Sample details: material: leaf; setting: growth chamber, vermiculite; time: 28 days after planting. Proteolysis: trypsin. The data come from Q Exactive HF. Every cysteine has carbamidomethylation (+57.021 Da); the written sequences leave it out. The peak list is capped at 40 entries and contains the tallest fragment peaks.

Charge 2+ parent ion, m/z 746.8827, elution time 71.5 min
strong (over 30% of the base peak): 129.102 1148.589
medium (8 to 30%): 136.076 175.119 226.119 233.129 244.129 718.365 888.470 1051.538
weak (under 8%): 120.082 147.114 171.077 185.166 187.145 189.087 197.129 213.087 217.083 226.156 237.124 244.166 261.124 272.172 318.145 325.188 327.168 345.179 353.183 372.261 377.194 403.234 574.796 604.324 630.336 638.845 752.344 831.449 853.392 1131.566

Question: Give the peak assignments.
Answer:
y1 +R 175.119
y6 604.324
y7 +N 718.365
y8 +I 831.449
y9 +G 888.470
y10 +Y 1051.538
y11 +P 1148.589
y11++ 574.796
y12++ +K 638.845
b2 +TD 217.083
b3 +K 345.179
y11-NH3 1131.566
y12-NH3++ 630.336
b3-H2O 327.168
a2 189.087
KP internal 226.156
PY-CO internal 233.129
DK internal 244.129
PY internal 261.124
PYG internal 318.145
imm Y 136.076

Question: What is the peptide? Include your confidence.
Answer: TDKPYGINGGMALR (confidence 0.99)

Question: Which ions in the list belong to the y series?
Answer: y1, y6, y7, y8, y9, y10, y11 and y12.

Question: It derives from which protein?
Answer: Photosystem II 10 kDa polypeptide, chloroplastic (LOC100499745, C6SW43), residues 48 to 61; it is shared, with other genes numbering 1.